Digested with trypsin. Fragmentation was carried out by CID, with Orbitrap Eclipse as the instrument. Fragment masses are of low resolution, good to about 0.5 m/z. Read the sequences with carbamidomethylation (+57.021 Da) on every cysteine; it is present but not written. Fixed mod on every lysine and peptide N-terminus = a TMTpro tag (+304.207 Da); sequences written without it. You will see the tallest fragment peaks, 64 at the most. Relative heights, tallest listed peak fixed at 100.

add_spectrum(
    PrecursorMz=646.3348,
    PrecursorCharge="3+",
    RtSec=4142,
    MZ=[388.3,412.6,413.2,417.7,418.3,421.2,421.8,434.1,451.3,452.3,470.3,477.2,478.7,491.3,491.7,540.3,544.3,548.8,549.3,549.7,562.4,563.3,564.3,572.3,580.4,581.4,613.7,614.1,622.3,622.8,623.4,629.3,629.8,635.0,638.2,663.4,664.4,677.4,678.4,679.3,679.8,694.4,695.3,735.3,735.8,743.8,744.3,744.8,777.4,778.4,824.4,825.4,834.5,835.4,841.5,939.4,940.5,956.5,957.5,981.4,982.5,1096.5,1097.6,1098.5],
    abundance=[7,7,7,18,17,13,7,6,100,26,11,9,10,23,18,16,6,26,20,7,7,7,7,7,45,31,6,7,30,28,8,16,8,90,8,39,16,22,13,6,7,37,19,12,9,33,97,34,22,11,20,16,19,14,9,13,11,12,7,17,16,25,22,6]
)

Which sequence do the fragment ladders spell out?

The precursor, m/z 646.3348 with charge state 3+, has neutral mass 1935.983 Da.

Take water plus a proton (19.018) as the start and read the y series from the C-terminus:
y1 451.3: +432.3 = K(+304.21)
y2 580.4: +129.1 = E
y3 694.4: +114.0 = N
y4 841.5: +147.1 = F
y5 956.5: +115.0 = D
From the last y ion to the whole peptide (MH+): 980.5 = a gap (residues unknown)

b series, N-terminal end first, starting from the mass of a proton (1.007):
b2 477.2: +476.2 = possibly A + T, or D + G, after taking off the terminal +304.21
b3 564.3: +87.1 = S
b4 663.4: +99.1 = V
b5 777.4: +114.0 = N
b6 834.5: +57.1 = G
b7 981.4: +146.9 = F
b8 1096.5: +115.1 = D

Reading, N- to C-terminus: [gap 476.2]SVNGFDFNEK (unresolved stretches are given as masses).

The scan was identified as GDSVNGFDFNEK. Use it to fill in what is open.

Gap 476.2 -> [TMTpro]-GD (476.256)
Whole peptide: calculated 1935.982 Da, measured 1935.983.

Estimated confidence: confident, 99%
Labelled peaks: 417.7 [b6 2+]; 421.2 [y4 2+]; 451.3 [y1]; 452.3 [y1 13C]; 477.2 [b2]; 478.7 [y5 2+]; 491.3 [b7 2+]; 548.8 [b8 2+]; 562.4 [y2-H2O]; 563.3 [y2-NH3]; 564.3 [b3]; 580.4 [y2]; 622.3 [b9 2+]; 663.4 [b4]; 664.4 [b4 13C]; 677.4 [y3-NH3]; 694.4 [y3]; 695.3 [y3 13C]; 744.3 [b11 2+]; 777.4 [b5]; 778.4 [b5 13C]; 834.5 [b6]; 841.5 [y4]; 956.5 [y5]; 957.5 [y5 13C]; 981.4 [b7]; 1096.5 [b8]